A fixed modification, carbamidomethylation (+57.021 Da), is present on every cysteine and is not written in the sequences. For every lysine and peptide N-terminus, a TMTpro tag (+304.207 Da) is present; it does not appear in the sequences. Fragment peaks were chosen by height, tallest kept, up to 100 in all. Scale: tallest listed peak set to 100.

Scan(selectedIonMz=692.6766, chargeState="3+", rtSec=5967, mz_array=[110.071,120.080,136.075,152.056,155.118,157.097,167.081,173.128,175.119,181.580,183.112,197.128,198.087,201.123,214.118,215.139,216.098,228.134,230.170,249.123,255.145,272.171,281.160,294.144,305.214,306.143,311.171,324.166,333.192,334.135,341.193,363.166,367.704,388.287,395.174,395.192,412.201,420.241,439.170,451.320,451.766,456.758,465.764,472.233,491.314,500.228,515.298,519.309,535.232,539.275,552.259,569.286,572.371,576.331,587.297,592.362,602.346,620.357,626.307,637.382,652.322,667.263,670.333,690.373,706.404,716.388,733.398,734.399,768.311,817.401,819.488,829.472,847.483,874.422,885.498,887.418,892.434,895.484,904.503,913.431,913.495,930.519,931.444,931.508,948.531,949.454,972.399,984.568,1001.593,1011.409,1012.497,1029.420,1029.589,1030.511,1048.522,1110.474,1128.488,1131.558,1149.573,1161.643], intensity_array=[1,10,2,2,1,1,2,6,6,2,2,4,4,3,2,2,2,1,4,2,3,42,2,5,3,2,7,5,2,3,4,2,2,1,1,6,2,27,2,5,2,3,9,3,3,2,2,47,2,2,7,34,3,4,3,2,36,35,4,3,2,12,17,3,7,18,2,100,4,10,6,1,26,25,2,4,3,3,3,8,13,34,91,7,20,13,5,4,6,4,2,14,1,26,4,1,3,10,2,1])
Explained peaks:
F immonium 120.080
internal VG 157.097
internal VT-CO 173.128
y1 175.119
internal VT-H2O 183.112
internal LT-H2O 197.128
internal TN-H2O 198.087
internal VT 201.123
internal VGG 214.118
internal LT 215.139
internal TN 216.098
internal NL 228.134
internal FT 249.123
y2-NH3 255.145
y2 272.171
intact tag 305.214
internal GFT 306.143
y5++ 334.135
y3-H3PO4 341.193
internal GGFT 363.166
b1 420.241
y3 439.170
y4-H3PO4 472.233
a2 491.314
b2 519.309
y5-H3PO4 569.286
a3 592.362
b3-H2O 602.346
b3 620.357
y5 667.263
y6-H3PO4 670.333
a4 706.404
b4-H2O 716.388
b4 734.399
y6 768.311
y7-H3PO4 817.401
a5 819.488
b5-H2O 829.472
b5 847.483
y8-H3PO4 874.422
b6-H2O 930.519
y9-H3PO4 931.444
b6-NH3 931.508
b6 948.531
y8 972.399
y9-H2O 1011.409
y9 1029.420
b7-H2O 1029.589
y10-H3PO4 1030.511
y10-H2O 1110.474
y10 1128.488
y11-H3PO4 1131.558
b9 1161.643
Potential peptides:
- DVTNLTVGGFTPMS[Phospho]PR (very high, 99%)
Molecular formula: C81[13C]7H144N21[15N]2O30PS
Calculated monoisotopic mass: 2075.0083 Da
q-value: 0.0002
Protein: Transcription elongation factor SPT5 (Supt5h, O55201)
Protein positions: 651-666
Organism: Mus musculus
Measured neutral mass: 2075.008 Da
Order not fixed by the main ion series: P12-M13

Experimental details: The specimen is from Mus musculus. Sample details: material: chondrocytes; extract: phosphopeptide enriched (Fe-NTA); fraction: 03. Protein digestion was performed with trypsin. Measurements were performed with Orbitrap Fusion Lumos as the instrument.